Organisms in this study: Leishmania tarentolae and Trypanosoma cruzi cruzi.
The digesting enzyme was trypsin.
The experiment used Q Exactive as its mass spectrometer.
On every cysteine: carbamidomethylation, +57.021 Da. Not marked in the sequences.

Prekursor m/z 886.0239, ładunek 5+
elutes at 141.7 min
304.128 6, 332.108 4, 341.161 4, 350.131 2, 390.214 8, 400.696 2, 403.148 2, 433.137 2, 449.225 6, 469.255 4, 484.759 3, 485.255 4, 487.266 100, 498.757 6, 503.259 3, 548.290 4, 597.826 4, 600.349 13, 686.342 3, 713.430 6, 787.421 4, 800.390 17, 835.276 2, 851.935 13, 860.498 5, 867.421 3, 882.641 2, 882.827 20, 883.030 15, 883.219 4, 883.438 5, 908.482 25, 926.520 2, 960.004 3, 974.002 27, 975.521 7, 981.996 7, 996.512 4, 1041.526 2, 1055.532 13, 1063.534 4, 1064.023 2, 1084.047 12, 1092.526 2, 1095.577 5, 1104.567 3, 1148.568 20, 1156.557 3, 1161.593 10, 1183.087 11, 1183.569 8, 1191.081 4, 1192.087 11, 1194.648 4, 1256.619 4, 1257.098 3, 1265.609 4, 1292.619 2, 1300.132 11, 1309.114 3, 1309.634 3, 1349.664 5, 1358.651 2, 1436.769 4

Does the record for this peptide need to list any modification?
Yes, namely oxidation on M29.

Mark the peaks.
390.214 (y3), 487.266 (y4), 600.349 (y5), 713.430 (y6), 860.498 (y7), 975.521 (y8), 1104.567 (y9), 1161.593 (y10), 686.342 (b6), 800.390 (b7), 400.696 (b7 2+), 449.225 (b8 2+), 996.512 (b9), 498.757 (b9 2+), 1095.577 (b10), 548.290 (b10 2+), 1194.648 (b11), 597.826 (b11 2+), 1436.769 (b13), 787.421 (b14 2+), 851.935 (b15 2+), 908.482 (b16 2+), 974.002 (b17 2+), 1055.532 (b18 2+), 1084.047 (b19 2+), 1148.568 (b20 2+), 1192.087 (b21 2+), 1265.609 (b22 2+), 1309.114 (b23 2+), 1358.651 (b24 2+), 469.255 (y4-H2O), 1183.087 (b21-H2O 2+), 1183.569 (b21-NH3 2+), 1256.619 (b22-H2O 2+), 1257.098 (b22-NH3 2+), 1300.132 (b23-H2O 2+), 1349.664 (b24-H2O 2+), 332.108 (internal SDE), 341.161 (internal PWG), 350.131 (internal YGE), 403.148 (internal SDEA)

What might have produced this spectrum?
1. TAIRDENPVVVLEHELMYGESFSVSDEAM(+15.99)GEDFLIPWGK - 0.98

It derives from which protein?
Pyruvate dehydrogenase E1 component subunit beta (C3747_20g79, A0A2V2XA32, Trypanosoma cruzi), residues 178 to 216; the same sequence is also encoded elsewhere (other genes: 2).

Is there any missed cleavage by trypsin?
The chain stayed uncut after R4, which makes 1.